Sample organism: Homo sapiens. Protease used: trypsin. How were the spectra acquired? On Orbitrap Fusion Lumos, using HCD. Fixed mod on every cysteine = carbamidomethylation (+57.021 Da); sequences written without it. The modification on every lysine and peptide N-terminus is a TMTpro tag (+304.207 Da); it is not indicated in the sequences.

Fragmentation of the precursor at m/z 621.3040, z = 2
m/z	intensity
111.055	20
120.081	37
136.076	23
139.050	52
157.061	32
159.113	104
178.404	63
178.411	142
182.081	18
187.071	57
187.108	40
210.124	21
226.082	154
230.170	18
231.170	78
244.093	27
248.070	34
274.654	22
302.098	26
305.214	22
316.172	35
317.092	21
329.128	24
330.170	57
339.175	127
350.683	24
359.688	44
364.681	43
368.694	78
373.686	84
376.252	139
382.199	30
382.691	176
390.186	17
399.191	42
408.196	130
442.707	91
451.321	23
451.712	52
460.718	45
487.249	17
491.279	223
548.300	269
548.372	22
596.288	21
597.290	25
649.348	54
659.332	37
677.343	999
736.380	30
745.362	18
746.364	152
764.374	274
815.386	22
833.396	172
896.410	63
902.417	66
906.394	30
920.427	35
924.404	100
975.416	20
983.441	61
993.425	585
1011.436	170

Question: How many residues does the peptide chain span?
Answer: It contains 9 residues.

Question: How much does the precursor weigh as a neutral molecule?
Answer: Evaluating 2 × (m/z − 1.00728) gives 1240.593 Da.

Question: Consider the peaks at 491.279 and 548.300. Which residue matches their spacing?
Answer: Difference 57.021, in line with glycine (G) (residue mass 57.021).

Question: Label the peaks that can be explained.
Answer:
231.170 → y_2
376.252 → b_1
491.279 → b_2
548.300 → b_3
677.343 → b_4
764.374 → b_5
924.404 → b_6
1011.436 → b_7
659.332 → b_4-H2O
746.364 → b_5-H2O
906.394 → b_6-H2O
993.425 → b_7-H2O
649.348 → a_4
736.380 → a_5
896.410 → a_6
983.441 → a_7
159.113 → SV-CO internal
187.071 → GE internal
187.108 → SV internal
248.070 → SC internal
302.098 → DGE internal
305.214 → cleaved tag

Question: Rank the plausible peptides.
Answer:
1. ADGESCSVL [99%]

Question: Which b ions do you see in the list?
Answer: b1, b2, b3, b4, b5, b6 and b7.

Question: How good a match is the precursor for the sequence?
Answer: Calculated m/z 621.3038 implies an error of +0.4 ppm.

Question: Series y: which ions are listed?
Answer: y2.

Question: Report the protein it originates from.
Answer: Antithrombin-III (SERPINC1, P41361, Bos taurus), residues 275 to 283.